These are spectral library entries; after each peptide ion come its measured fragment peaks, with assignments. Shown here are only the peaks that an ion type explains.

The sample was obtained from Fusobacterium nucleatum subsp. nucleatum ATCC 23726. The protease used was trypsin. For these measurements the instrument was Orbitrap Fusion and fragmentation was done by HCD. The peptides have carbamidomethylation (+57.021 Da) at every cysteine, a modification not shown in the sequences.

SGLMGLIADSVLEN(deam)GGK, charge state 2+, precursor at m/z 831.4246
> 147.1129 57 <y_1>
> 204.1345 9 <y_2>
> 240.1347 9 <b_3-18>
> 258.1454 68 <b_3>
> 261.1567 47 <y_3>
> 274.1039 8 <internal ADS>
> 300.1560 31 <internal IAD>
> 302.1540 23 <internal GLM>
> 359.1565 9 <y_4-17>
> 373.1724 12 <internal ADSV>
> 376.1835 100 <y_4>
> 418.2125 17 <a_5>
> 428.1968 12 <b_5-18>
> 446.2079 21 <b_5>
> 487.2159 24 <y_5-18>
> 505.2263 46 <y_5>
> 531.2971 21 <a_6>
> 541.2816 13 <b_6-18>
> 559.2917 18 <b_6>
> 618.3109 51 <y_6>
> 717.3787 9 <y_7>
> 804.4105 21 <y_8>
> 919.4370 26 <y_9>
> 972.4658 8 <y_10-18>
> 990.4752 48 <y_10>
> 1103.5579 33 <y_11>
> 1273.6616 16 <y_13>
Estimated probability: 99%